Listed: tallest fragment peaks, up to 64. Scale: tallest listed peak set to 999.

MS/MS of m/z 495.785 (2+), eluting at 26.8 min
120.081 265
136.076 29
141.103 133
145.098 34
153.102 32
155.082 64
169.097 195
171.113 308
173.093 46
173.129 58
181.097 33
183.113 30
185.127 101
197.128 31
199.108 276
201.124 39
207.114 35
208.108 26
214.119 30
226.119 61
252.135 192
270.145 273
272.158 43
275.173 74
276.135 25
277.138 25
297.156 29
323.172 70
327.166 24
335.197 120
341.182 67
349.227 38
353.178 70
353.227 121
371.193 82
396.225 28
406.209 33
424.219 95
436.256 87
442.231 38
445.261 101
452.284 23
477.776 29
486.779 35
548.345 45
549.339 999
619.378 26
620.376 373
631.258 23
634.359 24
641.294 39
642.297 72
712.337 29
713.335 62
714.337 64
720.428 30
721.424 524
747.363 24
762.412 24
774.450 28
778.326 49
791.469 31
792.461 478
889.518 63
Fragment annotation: [(141.103, "int. PA-CO"), (145.098, "int. AT-CO"), (155.082, "int. AT-H2O"), (169.097, "int. PA"), (171.113, "a2"), (173.093, "int. AT"), (181.097, "b2-H2O"), (185.127, "y1"), (197.128, "int. PV"), (199.108, "b2"), (252.135, "b3-H2O"), (270.145, "b3"), (275.173, "y5++"), (341.182, "int. PATA"), (371.193, "b4"), (424.219, "b5-H2O"), (436.256, "y9-H2O++"), (442.231, "b5"), (445.261, "y9++"), (452.284, "y4"), (486.779, "p-H2O++"), (549.339, "y5"), (620.376, "y6"), (721.424, "y7"), (774.450, "y8-H2O"), (792.461, "y8"), (889.518, "y9")]
Potential peptides:
1) TPATAPVPAR(+10.01), near certain
Intensity explained: 72%; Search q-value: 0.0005; Observed mass: 989.555 Da; Order not shown by the fragments: V7-A9

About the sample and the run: Species: Homo sapiens. Recorded for this sample: strain: HAP1; material: cells; dose: 5 µM; time: 4 hours; extract: diGly (ubiquitin remnant) peptide enrichment. Proteolysis was carried out with trypsin. Instrument used: Q Exactive Plus. Fragmentation used: HCD.